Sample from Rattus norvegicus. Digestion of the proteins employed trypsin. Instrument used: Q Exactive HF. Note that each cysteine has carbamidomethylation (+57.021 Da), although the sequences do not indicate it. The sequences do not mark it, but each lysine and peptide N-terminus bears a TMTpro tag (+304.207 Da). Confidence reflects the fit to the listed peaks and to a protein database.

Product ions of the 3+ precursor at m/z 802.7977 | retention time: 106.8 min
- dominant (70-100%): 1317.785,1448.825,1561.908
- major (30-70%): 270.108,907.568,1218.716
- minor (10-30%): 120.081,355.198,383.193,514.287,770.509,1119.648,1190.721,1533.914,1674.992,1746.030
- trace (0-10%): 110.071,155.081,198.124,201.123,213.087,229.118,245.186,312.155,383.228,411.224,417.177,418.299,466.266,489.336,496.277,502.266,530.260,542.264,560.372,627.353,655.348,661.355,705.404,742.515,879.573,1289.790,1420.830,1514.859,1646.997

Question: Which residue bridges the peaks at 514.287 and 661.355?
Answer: Peak-to-peak difference 147.068; matches phenylalanine (F), residue mass 147.068.

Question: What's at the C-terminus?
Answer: Leucine or isoleucine (L/I).

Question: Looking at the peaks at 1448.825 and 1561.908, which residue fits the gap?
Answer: Here the gap is 113.083, a match for leucine or isoleucine (L/I) with its residue mass of 113.084.

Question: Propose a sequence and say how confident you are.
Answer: LAAPIHPDVVMLIAFPGDIL - 99%

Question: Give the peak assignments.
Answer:
- 245.186: y(2)
- 514.287: y(5)
- 661.355: y(6)
- 418.299: b(1)
- 489.336: b(2)
- 560.372: b(3)
- 770.509: b(5)
- 907.568: b(6)
- 1119.648: b(8)
- 1218.716: b(9)
- 1317.785: b(10)
- 1448.825: b(11)
- 1561.908: b(12)
- 1674.992: b(13)
- 1746.030: b(14)
- 496.277: y(5)-H2O
- 742.515: a(5)
- 879.573: a(6)
- 1190.721: a(9)
- 1289.790: a(10)
- 1420.830: a(11)
- 1533.914: a(12)
- 1646.997: a(13)
- 155.081: int(PG)
- 201.123: int(DI-CO)
- 213.087: int(PD)
- 229.118: int(DI)
- 270.108: int(PGD)
- 312.155: int(PDV)
- 383.193: int(PGDI)
- 411.224: int(PDVV)
- 417.177: int(FPGD)
- 542.264: int(PDVVM)
- 655.348: int(PDVVML)
- 110.071: imm. H
- 120.081: imm. F